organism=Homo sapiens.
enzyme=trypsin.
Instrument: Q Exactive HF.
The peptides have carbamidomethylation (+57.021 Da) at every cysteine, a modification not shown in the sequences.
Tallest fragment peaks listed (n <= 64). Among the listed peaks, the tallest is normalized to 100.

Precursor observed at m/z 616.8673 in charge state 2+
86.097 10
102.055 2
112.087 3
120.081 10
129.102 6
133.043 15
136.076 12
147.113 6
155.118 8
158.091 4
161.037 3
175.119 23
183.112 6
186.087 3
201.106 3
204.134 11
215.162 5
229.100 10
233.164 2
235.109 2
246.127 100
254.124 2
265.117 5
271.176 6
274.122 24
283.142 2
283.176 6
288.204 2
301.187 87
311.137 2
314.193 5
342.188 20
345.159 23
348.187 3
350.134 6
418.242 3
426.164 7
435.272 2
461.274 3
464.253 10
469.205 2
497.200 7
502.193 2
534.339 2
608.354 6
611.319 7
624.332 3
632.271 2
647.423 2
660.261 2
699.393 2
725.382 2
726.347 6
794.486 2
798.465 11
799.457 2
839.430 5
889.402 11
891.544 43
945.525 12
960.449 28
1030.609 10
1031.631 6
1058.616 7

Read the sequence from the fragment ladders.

Precursor m/z 616.8673, charge 2+, neutral mass 1231.720 Da.

Start at 19.018 (water plus a proton) and follow the y series from the C-terminus:
y1 175.119: +156.101 = R
y2 288.204: +113.085 = L/I
y3 435.272: +147.068 = F
y4 534.339: +99.067 = V
y5 647.423: +113.084 = L/I
y6 794.486: +147.063 = F
y7 891.544: +97.058 = P
From the last y ion to the intact peptide (MH+): 341.18 = a gap (residues unknown)

The b series goes from the N-terminus, and its starting value is a proton (1.007):
b2 186.087: +185.080 = a mass that would fit A + N, or G + Q
b3 342.188: +156.101 = R
b? 699.393: +357.205 = a gap (residues unknown)
b? 798.465: +99.072 = V
b? 945.525: +147.060 = F
b? 1058.616: +113.091 = L/I
End of the b ladder to MH+ - H2O: 156.10 = R

Reading, N- to C-terminus: [185.080]RPFLVFLR (unresolved stretches are given as masses). Any L could be I.

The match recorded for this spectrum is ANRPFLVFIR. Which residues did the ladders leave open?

185.080: AN, 185.080 by calculation
Calculated mass 1231.719 Da; observed 1231.720 Da.

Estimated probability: 0.99
Fragment ions:
immonium L/I: 86.097
immonium R-NH3: 112.087
immonium F: 120.081
a2: 158.091
y1: 175.119
b2: 186.087
y2-NH3: 271.176
y2: 288.204
a3: 314.193
b3: 342.188
y3-NH3: 418.242
y3: 435.272
y4: 534.339
parent-NH3^2+: 608.354
y5: 647.423
b6: 699.393
y6: 794.486
b7: 798.465
y7: 891.544
b8: 945.525
y8-NH3: 1030.609
b9: 1058.616
Probably co-isolated: CLAYDFYPGK/2 at m/z 617.28, with y1 147.113, y2 204.134, b2 274.122, y3 301.187, b3 345.159, y4 464.253, y5 611.319, y6 726.347, y8 960.449